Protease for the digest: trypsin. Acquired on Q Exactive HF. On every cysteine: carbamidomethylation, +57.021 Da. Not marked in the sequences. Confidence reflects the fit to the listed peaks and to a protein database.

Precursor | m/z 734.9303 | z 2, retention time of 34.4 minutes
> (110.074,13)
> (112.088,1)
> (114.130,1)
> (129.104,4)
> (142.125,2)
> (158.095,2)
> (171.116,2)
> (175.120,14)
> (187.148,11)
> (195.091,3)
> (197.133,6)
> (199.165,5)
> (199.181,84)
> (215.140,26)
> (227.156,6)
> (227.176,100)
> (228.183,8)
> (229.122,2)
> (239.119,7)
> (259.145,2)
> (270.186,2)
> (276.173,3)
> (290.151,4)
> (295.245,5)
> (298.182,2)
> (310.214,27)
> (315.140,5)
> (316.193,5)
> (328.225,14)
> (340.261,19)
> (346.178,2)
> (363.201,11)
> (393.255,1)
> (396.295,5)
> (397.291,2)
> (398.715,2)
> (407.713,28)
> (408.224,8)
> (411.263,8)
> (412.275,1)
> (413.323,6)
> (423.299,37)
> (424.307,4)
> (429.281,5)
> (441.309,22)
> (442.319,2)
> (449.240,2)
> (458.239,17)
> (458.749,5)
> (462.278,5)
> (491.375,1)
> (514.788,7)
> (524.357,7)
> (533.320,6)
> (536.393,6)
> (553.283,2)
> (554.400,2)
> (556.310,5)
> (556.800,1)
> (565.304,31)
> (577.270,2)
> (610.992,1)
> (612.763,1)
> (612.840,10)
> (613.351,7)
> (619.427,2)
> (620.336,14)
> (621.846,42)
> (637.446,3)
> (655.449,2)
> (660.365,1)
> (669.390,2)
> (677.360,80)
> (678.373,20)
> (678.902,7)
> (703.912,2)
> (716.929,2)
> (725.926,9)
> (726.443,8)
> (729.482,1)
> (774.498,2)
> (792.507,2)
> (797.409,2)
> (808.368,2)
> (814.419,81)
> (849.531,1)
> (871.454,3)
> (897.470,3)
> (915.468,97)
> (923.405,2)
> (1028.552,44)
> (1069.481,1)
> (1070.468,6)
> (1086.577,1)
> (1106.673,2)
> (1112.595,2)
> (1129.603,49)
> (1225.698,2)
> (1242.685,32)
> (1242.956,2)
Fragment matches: 175.120 [y1], 363.201 [y3], 620.336 [y6], 677.360 [y7], 814.419 [y8], 407.713 [y8²⁺], 915.468 [y9], 458.239 [y9²⁺], 1028.552 [y10], 1129.603 [y11], 565.304 [y11²⁺], 1242.685 [y12], 621.846 [y12²⁺], 227.176 [b2], 340.261 [b3], 441.309 [b4], 792.507 [b7], 849.531 [b8], 158.095 [y1-NH3], 612.840 [y12-H2O²⁺], 669.390 [y13-H2O²⁺], 423.299 [b4-H2O], 199.181 [a2], 725.926 [precursor-H2O²⁺], 215.140 [int. LT], 310.214 [int. ILT-H2O], 328.225 [int. ILT], 110.074 [imm H], 112.088 [imm R-NH3]
Interpretation: LILTLTHGSAVSTR - very strong, 99%
Chemical formula: C64H113N19O20
Theoretical neutral mass: 1467.8409 Da
Mass error: +3.5 ppm
Cleavages seen: 9 of 13
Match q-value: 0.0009
Order taken from the database: S9-V11, S12-T13